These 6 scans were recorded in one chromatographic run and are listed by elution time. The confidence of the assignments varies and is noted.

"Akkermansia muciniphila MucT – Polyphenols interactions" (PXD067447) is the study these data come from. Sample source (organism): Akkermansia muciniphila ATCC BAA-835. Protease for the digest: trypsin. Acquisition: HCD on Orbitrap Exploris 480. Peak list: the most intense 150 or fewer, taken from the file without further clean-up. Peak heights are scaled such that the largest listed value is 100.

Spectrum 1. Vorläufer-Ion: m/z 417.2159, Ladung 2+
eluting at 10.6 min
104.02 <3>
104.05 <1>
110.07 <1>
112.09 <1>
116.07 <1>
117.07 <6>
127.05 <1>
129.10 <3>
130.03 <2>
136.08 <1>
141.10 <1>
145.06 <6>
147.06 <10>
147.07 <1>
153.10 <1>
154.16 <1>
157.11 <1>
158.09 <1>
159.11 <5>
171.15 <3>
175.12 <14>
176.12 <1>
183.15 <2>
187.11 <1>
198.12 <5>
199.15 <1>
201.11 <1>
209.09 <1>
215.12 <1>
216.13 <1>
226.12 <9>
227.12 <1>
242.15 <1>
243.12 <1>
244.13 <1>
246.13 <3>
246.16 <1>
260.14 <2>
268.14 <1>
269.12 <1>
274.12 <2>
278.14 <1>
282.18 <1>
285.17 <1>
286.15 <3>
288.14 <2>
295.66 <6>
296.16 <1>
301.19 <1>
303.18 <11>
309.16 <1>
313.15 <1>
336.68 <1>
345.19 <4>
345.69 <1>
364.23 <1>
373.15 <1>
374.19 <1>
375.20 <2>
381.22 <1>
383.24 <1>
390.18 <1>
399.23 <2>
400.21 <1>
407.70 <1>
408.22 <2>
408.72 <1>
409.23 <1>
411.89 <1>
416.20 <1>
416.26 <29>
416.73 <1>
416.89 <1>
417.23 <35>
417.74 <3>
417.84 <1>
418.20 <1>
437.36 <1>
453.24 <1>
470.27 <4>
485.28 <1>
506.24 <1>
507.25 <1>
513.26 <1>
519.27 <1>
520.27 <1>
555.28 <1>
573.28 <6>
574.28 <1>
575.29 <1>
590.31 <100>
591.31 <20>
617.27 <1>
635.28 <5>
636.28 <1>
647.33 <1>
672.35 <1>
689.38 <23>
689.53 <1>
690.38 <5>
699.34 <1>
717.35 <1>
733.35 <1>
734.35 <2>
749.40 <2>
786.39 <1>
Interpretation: VVEMEAR, highly likely
Theoretical neutral mass: 832.4113 Da; Bonds covered: 6 of 6; Protein match: Tetratricopeptide repeat protein (Amuc_0965, B2UQR2); Location: 226-232
Labelled peaks:
m/z 104.05: imm(M)
m/z 112.09: imm(R-NH3)
m/z 157.11: y1-H2O
m/z 158.09: y1-NH3
m/z 171.15: a2
m/z 175.12: y1
m/z 176.12: y1+i
m/z 199.15: b2
m/z 246.16: y2
m/z 375.20: y3
m/z 506.24: y4
m/z 507.25: y4+i
m/z 617.27: y5-H2O
m/z 635.28: y5
m/z 636.28: y5+i
m/z 734.35: y6

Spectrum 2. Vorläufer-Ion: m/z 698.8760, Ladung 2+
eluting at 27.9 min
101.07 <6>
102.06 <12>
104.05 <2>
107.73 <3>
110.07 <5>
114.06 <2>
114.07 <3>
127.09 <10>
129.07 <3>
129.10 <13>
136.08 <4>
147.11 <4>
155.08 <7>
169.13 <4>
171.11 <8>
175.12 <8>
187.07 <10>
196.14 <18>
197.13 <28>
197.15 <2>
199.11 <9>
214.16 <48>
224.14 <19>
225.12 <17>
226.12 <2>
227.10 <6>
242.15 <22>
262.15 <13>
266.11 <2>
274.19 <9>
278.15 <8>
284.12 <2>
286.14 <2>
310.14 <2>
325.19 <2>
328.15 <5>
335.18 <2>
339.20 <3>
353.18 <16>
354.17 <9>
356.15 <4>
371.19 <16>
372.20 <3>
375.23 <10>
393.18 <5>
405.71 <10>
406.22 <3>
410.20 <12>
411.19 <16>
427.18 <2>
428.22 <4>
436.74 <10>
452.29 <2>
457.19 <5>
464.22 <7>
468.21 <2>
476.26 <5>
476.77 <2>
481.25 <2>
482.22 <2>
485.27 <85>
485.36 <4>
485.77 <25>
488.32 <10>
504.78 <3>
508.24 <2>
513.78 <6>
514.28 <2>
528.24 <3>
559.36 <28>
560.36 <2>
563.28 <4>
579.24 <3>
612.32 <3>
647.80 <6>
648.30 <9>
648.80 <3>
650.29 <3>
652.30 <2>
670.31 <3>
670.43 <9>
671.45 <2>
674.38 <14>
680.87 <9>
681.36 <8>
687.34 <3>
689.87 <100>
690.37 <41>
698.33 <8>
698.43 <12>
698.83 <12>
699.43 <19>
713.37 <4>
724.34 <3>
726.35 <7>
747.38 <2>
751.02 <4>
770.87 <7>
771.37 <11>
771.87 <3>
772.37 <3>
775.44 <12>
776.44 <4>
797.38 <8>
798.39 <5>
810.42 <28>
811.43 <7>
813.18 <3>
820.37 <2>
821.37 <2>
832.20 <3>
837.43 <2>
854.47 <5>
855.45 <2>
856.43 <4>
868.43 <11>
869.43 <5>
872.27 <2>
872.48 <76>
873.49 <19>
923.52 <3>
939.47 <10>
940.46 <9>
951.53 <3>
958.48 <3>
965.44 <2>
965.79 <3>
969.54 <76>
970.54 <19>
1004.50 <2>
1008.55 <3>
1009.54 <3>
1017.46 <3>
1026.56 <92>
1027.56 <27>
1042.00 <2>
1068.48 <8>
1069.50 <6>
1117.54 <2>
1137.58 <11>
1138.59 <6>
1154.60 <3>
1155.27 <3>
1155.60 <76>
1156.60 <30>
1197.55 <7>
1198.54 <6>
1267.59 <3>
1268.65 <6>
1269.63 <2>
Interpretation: QLEGPPTDALLSR, almost certain
Theoretical neutral mass: 1395.7358 Da; Bonds covered: 11 of 12; Protein match: Sel1 domain protein repeat-containing protein (Amuc_1976, B2UNS3); Location: 44-56
Labelled peaks:
m/z 101.07: a1
m/z 102.06: imm(E)
m/z 127.09: int GP-CO
m/z 155.08: int GP
m/z 175.12: y1
m/z 187.07: int EG
m/z 214.16: a2
m/z 224.14: b2-H2O
m/z 225.12: b2-NH3
m/z 242.15: b2
m/z 262.15: y2
m/z 266.11: int EGP-H2O
m/z 284.12: int EGP
m/z 353.18: b3-H2O
m/z 354.17: b3-NH3
m/z 371.19: b3
m/z 372.20: b3+i
m/z 375.23: y3
m/z 410.20: b4-H2O
m/z 411.19: b4-NH3
m/z 428.22: b4
m/z 436.74: y8^2
m/z 476.26: y9-H2O^2
m/z 476.77: y9-H2O^2+i
m/z 482.22: int PPTDA
m/z 485.27: y9^2
m/z 485.77: y9^2+i
m/z 488.32: y4
m/z 504.78: y10-H2O^2
m/z 508.24: b5-NH3
m/z 513.78: y10^2
m/z 514.28: y10^2+i
m/z 559.36: y5
m/z 560.36: y5+i
m/z 674.38: y6
m/z 689.87: parent-H2O^2
m/z 690.37: parent-H2O^2+i
m/z 775.44: y7
m/z 776.44: y7+i
m/z 820.37: b8-H2O
m/z 854.47: y8-H2O
m/z 855.45: y8-NH3
m/z 872.48: y8
m/z 873.49: y8+i
m/z 951.53: y9-H2O
m/z 969.54: y9
m/z 970.54: y9+i
m/z 1004.50: b10-H2O
m/z 1008.55: y10-H2O
m/z 1009.54: y10-NH3
m/z 1026.56: y10
m/z 1027.56: y10+i
m/z 1137.58: y11-H2O
m/z 1138.59: y11-H2O+i
m/z 1155.60: y11
m/z 1156.60: y11+i
Probable co-eluting peptide: TPEEAAAYVADMK, 2+, precursor 698.33. Ions: y1 147.11, b2 199.11, y2 278.15, b3 328.15, y3 393.18, b4 457.19, y4 464.22, y5 563.28, y6 726.35, y11 1197.55

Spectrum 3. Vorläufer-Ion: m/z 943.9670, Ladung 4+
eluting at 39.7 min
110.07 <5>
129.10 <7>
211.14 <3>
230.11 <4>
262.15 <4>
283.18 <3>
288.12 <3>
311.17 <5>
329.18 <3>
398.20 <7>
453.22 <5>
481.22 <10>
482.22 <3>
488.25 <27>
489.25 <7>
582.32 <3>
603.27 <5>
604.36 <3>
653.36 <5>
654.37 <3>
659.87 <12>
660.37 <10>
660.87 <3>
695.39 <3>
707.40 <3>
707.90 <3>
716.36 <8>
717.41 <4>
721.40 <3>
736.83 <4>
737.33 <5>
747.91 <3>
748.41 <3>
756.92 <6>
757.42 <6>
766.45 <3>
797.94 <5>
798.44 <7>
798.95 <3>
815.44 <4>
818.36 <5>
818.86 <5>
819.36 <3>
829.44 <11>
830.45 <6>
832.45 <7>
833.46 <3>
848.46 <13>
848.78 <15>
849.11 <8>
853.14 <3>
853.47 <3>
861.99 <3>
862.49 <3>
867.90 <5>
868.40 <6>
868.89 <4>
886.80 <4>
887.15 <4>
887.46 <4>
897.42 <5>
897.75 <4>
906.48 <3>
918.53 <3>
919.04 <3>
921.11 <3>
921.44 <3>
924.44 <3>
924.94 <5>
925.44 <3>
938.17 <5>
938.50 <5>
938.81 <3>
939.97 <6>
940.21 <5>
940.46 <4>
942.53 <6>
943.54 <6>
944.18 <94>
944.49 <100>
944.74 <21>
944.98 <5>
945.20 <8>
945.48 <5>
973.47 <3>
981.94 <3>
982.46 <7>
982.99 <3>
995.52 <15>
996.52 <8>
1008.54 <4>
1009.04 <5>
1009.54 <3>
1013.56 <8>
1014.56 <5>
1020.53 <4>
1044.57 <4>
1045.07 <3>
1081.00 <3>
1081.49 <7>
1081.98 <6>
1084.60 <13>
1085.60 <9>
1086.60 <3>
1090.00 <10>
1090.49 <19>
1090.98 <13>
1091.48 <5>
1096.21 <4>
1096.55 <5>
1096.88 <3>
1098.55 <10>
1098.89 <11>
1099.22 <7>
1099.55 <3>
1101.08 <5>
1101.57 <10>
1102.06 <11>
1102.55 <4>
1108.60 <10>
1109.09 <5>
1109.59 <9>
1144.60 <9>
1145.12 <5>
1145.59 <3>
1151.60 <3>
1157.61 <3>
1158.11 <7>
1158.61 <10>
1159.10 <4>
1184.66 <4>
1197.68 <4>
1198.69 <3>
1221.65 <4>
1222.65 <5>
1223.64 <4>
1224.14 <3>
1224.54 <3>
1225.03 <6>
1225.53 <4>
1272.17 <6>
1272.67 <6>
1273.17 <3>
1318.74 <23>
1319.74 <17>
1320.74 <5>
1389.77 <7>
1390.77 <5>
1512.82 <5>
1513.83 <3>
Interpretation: NSAAHPDTAAGLDHNYVLDSEPGDKIAAILLDPESR, almost certain
Theoretical neutral mass: 3771.8340 Da; Bonds covered: 16 of 35; Protein match: Aldose 1-epimerase (Amuc_1309, B2URP8); Location: 221-256
Labelled peaks:
m/z 110.07: imm(H)
m/z 262.15: y2
m/z 288.12: int DTA
m/z 398.20: int PGDK
m/z 453.22: a5
m/z 481.22: b5
m/z 482.22: b5+i
m/z 488.25: y4
m/z 489.25: y4+i
m/z 582.32: int PGDKIA
m/z 603.27: y5
m/z 716.36: y6
m/z 736.83: b15^2
m/z 737.33: b15^2+i
m/z 797.94: y15^2
m/z 798.44: y15^2+i
m/z 798.95: y15^2+2i
m/z 818.36: b16^2
m/z 818.86: b16^2+i
m/z 819.36: b16^2+2i
m/z 829.44: y7
m/z 830.45: y7+i
m/z 867.90: b17^2
m/z 868.40: b17^2+i
m/z 868.89: b17^2+2i
m/z 924.44: b18^2
m/z 924.94: b18^2+i
m/z 925.44: b18^2+2i
m/z 981.94: b19^2
m/z 1013.56: y9
m/z 1014.56: y9+i
m/z 1084.60: y10
m/z 1085.60: y10+i
m/z 1086.60: y10+2i
m/z 1090.00: b21^2
m/z 1090.49: b21^2+i
m/z 1197.68: y11
m/z 1198.69: y11+i
m/z 1224.54: b24^2
Probable co-eluting peptide: AGTVTEEKKPVTTVAPLLYDLTSLQR, 3+, precursor 944.19. Ions: b3 230.11, b4 329.18, y7 832.45, y8 995.52, y9 1108.60, y11 1318.74, y12 1389.77, b15 1512.82

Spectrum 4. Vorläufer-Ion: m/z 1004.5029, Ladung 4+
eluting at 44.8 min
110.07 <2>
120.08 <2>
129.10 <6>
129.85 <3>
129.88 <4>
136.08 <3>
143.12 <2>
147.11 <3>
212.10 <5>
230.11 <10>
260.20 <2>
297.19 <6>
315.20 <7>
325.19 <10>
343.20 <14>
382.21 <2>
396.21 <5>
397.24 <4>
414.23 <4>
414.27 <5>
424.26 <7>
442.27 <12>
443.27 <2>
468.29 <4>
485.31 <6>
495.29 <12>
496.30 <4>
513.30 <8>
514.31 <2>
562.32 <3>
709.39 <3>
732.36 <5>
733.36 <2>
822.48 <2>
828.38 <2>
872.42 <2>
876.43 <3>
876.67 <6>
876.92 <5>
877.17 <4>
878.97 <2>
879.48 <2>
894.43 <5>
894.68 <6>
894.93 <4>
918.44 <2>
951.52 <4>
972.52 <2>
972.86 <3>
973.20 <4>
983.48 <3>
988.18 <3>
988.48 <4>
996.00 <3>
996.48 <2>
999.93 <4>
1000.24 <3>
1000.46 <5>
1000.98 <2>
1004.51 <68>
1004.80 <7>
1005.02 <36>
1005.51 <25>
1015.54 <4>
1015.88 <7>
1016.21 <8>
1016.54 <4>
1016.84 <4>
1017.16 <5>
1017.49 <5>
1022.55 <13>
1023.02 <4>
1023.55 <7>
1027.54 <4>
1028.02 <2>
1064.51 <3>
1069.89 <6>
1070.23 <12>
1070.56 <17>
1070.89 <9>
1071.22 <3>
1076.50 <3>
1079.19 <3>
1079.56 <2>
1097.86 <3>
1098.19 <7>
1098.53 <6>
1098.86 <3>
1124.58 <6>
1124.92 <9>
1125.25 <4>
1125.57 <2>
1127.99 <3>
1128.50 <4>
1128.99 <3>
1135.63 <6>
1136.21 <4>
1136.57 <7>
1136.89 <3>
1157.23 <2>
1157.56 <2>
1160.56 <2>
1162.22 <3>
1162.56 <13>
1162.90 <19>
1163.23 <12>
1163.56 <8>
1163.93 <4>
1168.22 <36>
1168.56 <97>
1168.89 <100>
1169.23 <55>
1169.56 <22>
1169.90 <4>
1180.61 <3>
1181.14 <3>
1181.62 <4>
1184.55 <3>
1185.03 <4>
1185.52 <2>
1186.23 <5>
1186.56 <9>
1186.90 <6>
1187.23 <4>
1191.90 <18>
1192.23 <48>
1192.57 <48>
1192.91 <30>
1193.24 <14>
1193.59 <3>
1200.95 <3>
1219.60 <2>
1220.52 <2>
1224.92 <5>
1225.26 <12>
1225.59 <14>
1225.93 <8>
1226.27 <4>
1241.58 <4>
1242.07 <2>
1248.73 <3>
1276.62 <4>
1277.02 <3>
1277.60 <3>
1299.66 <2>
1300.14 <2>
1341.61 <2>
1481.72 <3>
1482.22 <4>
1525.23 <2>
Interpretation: AGTLVAPNGWSPEHGPREDGVMHDQQLIAELFSNTIK, about even; alternatively AGTLVAPNGWSPEHGPREDGVMHDQQIIAELFSNTIK, about even
Labelled peaks (best match):
m/z 110.07: imm(H)
m/z 120.08: imm(F)
m/z 129.10: y1-H2O
m/z 147.11: y1
m/z 212.10: b3-H2O
m/z 230.11: b3
m/z 260.20: y2
m/z 315.20: a4
m/z 325.19: b4-H2O
m/z 343.20: b4
m/z 382.21: int VAPN
m/z 414.27: a5
m/z 424.26: b5-H2O
m/z 442.27: b5
m/z 443.27: b5+i
m/z 485.31: a6
m/z 495.29: b6-H2O
m/z 496.30: b6-H2O+i
m/z 513.30: b6
m/z 514.31: b6+i
m/z 562.32: y5
m/z 709.39: y6
m/z 822.48: y7
m/z 878.97: y15^2
m/z 951.52: y8
m/z 1000.24: parent-NH3^4
m/z 1016.84: y27^3
m/z 1022.55: y9
m/z 1023.55: y9+i
m/z 1064.51: b21^2
m/z 1097.86: y29^3
m/z 1098.19: y29^3+i
m/z 1098.53: y29^3+2i
m/z 1098.86: y29^3+3i
m/z 1135.63: y10
m/z 1168.22: y31^3
m/z 1168.56: y31^3+i
m/z 1168.89: y31^3+2i
m/z 1169.23: y31^3+3i
m/z 1191.90: y32^3
m/z 1192.23: y32^3+i
m/z 1192.57: y32^3+2i
m/z 1192.91: y32^3+3i
m/z 1224.92: y33^3
m/z 1225.26: y33^3+i
m/z 1225.59: y33^3+2i
m/z 1225.93: y33^3+3i
m/z 1248.73: y11
m/z 1299.66: y23^2

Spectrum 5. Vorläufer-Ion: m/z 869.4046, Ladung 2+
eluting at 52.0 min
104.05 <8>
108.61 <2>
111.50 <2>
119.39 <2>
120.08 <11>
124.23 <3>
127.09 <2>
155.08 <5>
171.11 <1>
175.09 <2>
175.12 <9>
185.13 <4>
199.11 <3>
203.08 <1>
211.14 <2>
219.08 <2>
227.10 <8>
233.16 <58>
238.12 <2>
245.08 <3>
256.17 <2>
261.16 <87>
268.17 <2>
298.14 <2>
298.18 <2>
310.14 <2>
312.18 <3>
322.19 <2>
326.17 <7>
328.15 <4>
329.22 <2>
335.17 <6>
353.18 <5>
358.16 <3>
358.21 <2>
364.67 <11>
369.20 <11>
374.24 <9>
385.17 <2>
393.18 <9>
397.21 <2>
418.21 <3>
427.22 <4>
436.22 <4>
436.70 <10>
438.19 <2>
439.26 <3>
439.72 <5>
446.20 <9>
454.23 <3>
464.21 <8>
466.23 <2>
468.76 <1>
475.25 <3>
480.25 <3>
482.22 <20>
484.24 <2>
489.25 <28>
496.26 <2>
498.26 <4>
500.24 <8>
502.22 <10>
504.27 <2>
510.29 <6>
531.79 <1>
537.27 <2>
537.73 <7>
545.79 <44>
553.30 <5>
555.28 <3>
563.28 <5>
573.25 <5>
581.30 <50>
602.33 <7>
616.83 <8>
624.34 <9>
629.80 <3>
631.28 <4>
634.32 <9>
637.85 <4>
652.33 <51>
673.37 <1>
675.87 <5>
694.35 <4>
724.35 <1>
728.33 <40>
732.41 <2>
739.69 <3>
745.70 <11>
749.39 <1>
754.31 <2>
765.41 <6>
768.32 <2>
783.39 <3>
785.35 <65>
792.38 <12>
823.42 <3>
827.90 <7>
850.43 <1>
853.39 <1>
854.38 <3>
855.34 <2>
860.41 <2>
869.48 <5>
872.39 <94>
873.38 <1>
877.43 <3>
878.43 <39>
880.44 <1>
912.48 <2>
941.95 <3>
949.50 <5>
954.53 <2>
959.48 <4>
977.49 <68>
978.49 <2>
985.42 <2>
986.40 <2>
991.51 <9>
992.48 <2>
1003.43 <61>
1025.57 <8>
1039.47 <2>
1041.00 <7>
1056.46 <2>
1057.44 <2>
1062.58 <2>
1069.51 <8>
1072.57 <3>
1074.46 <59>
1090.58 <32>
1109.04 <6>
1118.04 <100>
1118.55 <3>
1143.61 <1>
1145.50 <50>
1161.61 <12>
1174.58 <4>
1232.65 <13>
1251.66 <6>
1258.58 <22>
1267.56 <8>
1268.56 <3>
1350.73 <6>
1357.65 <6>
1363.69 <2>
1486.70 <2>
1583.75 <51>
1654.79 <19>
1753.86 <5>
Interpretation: EDILPMWVADMDFR, highly likely
Theoretical neutral mass: 1736.7902 Da; Bonds covered: 8 of 13; Protein match: cysteine-S-conjugate beta-lyase (Amuc_1798, B2UN05); Location: 25-38
Labelled peaks:
m/z 104.05: imm(M)
m/z 120.08: imm(F)
m/z 175.12: y1
m/z 245.08: b2
m/z 322.19: y2
m/z 358.16: b3
m/z 754.31: y6
m/z 853.39: y7
m/z 860.41: parent-H2O^2
m/z 1039.47: y8
m/z 1267.56: y10
m/z 1268.56: y10+i
Probable co-eluting peptide: LFIPGPTEVAPEVLAAMSGPMMGHR, 3+, precursor 870.11. Ions: b2 261.16, y3 369.20, b3 374.24, y4 500.24, y5 631.28, y6 728.33, y7 785.35, y8 872.39, b9 954.53, y9 1003.43, b10 1025.57, y10 1074.46, y11 1145.50, b12 1251.66, y12 1258.58, b13 1350.73, y13 1357.65, y14 1486.70, y15 1583.75, y16 1654.79, y17 1753.86

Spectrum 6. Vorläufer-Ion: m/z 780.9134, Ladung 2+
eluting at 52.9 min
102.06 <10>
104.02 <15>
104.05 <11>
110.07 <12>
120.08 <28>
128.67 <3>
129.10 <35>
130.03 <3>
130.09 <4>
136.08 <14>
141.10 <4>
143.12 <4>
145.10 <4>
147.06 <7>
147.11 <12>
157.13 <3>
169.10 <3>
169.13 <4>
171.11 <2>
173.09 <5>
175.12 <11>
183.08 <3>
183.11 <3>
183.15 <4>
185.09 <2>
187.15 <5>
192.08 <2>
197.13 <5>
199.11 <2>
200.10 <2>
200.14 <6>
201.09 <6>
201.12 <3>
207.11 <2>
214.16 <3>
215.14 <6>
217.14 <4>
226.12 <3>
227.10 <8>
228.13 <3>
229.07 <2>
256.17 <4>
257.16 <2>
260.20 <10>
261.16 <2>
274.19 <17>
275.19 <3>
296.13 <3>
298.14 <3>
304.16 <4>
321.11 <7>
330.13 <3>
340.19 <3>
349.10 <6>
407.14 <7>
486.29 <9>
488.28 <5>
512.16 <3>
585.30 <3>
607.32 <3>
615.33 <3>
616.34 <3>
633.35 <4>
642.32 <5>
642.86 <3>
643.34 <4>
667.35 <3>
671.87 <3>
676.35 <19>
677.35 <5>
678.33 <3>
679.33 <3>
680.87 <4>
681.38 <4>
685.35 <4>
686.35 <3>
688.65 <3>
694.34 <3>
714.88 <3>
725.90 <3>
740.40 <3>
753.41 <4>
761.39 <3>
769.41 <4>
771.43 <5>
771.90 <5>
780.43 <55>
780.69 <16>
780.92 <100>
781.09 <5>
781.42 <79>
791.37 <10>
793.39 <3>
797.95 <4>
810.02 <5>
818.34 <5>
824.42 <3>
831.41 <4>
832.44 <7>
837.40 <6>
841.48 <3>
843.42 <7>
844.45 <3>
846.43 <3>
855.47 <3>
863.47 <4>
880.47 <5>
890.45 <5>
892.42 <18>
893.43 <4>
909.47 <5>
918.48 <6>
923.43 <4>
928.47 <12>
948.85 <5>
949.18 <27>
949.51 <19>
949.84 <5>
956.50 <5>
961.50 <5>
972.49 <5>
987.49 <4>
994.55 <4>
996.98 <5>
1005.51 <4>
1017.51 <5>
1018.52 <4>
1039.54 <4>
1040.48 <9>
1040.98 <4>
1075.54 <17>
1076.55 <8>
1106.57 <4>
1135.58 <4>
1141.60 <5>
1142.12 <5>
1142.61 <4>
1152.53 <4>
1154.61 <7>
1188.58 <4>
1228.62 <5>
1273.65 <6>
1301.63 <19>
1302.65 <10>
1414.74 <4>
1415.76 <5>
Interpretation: AEEVLRTEFPELK, highly likely
Theoretical neutral mass: 1559.8195 Da; Bonds covered: 6 of 12; Protein match: ROK family protein (Amuc_0590, B2UPF0); Location: 422-434
Labelled peaks:
m/z 102.06: imm(E)
m/z 120.08: imm(F)
m/z 129.10: y1-H2O
m/z 130.09: y1-NH3
m/z 147.11: y1
m/z 173.09: a2
m/z 183.08: b2-H2O
m/z 201.09: b2
m/z 260.20: y2
m/z 330.13: b3
m/z 340.19: int PEL
m/z 486.29: y4
m/z 616.34: y10^2
m/z 633.35: y5
m/z 642.32: b11-H2O^2
m/z 671.87: y11-H2O^2
m/z 680.87: y11^2
m/z 681.38: y11^2+i
m/z 771.90: parent-H2O^2
m/z 780.92: parent^2
m/z 781.42: parent^2+i
m/z 846.43: y7-NH3
m/z 928.47: b8
m/z 1075.54: b9
m/z 1076.55: b9+i
m/z 1301.63: b11
m/z 1414.74: b12